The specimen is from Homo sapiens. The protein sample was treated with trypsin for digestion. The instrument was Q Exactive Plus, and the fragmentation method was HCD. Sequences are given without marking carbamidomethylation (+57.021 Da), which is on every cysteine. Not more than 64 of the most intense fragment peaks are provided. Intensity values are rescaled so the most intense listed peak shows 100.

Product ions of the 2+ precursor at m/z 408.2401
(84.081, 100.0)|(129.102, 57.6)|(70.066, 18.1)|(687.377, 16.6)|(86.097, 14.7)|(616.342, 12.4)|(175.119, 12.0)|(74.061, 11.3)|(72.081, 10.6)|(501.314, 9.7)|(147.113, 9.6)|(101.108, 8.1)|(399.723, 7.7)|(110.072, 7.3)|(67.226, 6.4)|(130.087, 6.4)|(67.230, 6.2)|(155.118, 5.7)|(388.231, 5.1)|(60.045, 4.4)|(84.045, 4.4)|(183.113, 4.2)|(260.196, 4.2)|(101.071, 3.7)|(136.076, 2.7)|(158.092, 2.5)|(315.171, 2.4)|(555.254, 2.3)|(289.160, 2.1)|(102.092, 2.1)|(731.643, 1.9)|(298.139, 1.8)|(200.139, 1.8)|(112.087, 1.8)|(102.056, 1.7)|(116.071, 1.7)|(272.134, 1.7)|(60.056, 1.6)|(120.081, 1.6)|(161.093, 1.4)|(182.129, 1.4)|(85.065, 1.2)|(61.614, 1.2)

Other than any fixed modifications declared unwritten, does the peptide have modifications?
No.

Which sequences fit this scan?
KADLVNR
Confidence: 0.99

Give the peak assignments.
imm K-NH3	84.081
y6	687.377
imm L/I	86.097
y5	616.342
y1	175.119
imm V	72.081
y4	501.314
a1	101.108
p-NH3 2+	399.723
y3	388.231
b2-NH3	183.113
y1-NH3	158.092
y2	289.160
b3-NH3	298.139
b2	200.139
imm R-NH3	112.087
y2-NH3	272.134
b2-H2O	182.129